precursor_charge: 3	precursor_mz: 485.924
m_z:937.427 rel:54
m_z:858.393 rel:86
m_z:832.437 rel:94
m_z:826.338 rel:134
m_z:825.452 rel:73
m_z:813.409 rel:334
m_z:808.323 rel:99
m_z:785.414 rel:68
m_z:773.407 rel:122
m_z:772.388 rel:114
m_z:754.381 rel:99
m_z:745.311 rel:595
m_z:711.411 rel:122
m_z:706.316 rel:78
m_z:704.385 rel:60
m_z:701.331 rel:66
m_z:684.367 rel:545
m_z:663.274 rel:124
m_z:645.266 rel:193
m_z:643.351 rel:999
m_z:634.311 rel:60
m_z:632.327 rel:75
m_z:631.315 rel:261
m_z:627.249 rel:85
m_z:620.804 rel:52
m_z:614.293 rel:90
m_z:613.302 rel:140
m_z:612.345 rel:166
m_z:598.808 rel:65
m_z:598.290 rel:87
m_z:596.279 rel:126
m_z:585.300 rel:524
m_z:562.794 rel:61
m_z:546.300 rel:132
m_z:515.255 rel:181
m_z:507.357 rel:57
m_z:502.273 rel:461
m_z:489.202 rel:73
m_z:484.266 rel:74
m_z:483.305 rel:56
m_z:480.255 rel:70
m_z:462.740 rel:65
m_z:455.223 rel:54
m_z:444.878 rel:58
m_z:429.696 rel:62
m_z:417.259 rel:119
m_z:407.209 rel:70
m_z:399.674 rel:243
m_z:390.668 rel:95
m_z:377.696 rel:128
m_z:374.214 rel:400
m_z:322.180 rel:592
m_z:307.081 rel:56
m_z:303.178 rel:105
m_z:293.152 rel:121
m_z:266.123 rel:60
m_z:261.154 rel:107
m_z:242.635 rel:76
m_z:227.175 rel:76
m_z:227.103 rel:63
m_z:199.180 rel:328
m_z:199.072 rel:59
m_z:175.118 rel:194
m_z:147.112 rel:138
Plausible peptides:
  IRE(cam)EVEPENRK (prob. 25%)
  IREE(cam)VEPENRK (prob. 25%)
  (cam)-IREEVEPENRK (prob. 15%)
  other (prob. 35%)
Precursor neutral mass: 1454.750 Da
Peak identities (top candidate): 147.112 = y1, 293.152 = b4(2+), 322.180 = y5(2+), 377.696 = y6-18(2+), 407.209 = b6(2+), 417.259 = y3, 480.255 = precursor-17(3+), 546.300 = y4, 585.300 = b4, 643.351 = y5, 684.367 = b5, 754.381 = y6-18, 772.388 = y6, 785.414 = a6, 813.409 = b6

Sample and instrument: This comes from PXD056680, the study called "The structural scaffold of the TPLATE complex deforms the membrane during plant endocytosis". This one is from Arabidopsis thaliana. The study determines the structure and flexibility of the plant TPLATE endocytic complex by integrative structural approaches including crosslinking mass spectrometry. Protein digestion was performed with trypsin.